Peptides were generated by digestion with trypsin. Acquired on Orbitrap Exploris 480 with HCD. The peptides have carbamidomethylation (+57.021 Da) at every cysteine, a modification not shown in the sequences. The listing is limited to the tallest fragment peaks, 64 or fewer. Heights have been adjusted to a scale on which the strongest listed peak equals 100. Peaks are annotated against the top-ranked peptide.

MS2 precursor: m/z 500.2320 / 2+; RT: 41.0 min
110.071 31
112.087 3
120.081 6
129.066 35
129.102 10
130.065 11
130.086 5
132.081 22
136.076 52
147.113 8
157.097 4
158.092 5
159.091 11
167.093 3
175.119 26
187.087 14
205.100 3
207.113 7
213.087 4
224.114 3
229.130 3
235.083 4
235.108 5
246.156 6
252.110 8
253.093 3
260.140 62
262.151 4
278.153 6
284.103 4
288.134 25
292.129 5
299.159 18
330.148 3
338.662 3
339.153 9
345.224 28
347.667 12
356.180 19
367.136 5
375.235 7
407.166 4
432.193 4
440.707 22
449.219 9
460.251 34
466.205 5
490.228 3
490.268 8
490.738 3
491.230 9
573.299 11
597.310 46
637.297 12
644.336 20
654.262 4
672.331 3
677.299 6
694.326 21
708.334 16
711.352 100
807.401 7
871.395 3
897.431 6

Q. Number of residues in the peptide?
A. A total of 9 residues.

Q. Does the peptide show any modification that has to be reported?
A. Yes, oxidation on M5.

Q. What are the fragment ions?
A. {"immonium R-NH3": 112.087, "b2": 129.066, "immonium Y": 136.076, "y1-NH3": 158.092, "y1": 175.119, "y2": 262.151, "b3": 292.129, "y3": 375.235, "precursor-H2O²⁺": 491.230, "y5-CH4SO": 573.299, "y5": 637.297, "y6-CH4SO": 644.336, "y6": 708.334, "y7-CH4SO": 807.401, "y7": 871.395}

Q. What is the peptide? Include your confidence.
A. GAYAM(ox)DISR (0.99)

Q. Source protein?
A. Nucleoside diphosphate kinase (ndk, A0A857DFB3), residues 103 to 111.

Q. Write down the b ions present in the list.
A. b2 and b3.